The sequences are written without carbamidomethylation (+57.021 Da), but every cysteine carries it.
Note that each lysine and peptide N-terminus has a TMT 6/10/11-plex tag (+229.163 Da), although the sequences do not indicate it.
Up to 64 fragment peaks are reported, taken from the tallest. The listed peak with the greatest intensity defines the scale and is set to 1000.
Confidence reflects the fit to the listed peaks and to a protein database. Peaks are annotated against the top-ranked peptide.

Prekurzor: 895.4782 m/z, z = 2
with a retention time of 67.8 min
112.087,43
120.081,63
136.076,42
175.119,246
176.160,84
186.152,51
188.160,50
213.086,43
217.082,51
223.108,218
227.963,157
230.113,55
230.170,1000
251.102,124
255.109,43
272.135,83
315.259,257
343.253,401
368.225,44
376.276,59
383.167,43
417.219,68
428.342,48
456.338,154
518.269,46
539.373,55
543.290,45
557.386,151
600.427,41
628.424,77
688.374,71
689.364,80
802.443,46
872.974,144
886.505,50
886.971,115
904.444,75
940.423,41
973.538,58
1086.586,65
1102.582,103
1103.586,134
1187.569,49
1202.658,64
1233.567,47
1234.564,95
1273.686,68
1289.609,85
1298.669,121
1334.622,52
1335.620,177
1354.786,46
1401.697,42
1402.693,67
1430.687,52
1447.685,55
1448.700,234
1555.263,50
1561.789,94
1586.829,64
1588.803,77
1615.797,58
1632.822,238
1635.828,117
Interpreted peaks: 175.119 -> y1 +R, 417.219 -> y3 +QN, 518.269 -> y4 +T, 688.374 -> y6 +VA, 904.444 -> y8 +SE, 1233.567 -> y11 +AT(+27.99)E, 1334.622 -> y12 +T, 1447.685 -> y13 +L, 343.253 -> b1 +L, 456.338 -> b2 +L, 557.386 -> b3 +T, 628.424 -> b4 +A, 886.505 -> b6 +T(+27.99)E, 973.538 -> b7 +S, 1102.582 -> b8 +E, 272.135 -> y2-NH3, 1430.687 -> y13-NH3, 539.373 -> b3-H2O, 315.259 -> a1, 428.342 -> a2, 600.427 -> a4, 886.971 -> p-NH3++, 112.087 -> imm. R-NH3, 230.170 -> intact tag, 1103.586 -> b8 M+1
Proposed peptide: LLTAT(+27.99)ESEVATQNR
ID confidence: 85%
PTMs: formylation on T5; Molecular formula: C72[13C]4H129N20[15N]O28; Calculated monoisotopic mass: 1788.9420 Da; Precursor error: -0.1 ppm; Bond coverage: 10 of 13; From protein: Tropomyosin-2 (Tm2, P09491); Taxon: Drosophila melanogaster; Order not fixed by the main ion series: T5-E6, V9-A10, Q12-N13

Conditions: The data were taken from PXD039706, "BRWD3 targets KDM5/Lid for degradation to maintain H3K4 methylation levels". The sample derives from Drosophila melanogaster. Proteolysis was carried out with trypsin. MS/MS on Orbitrap Fusion, fragmentation by HCD.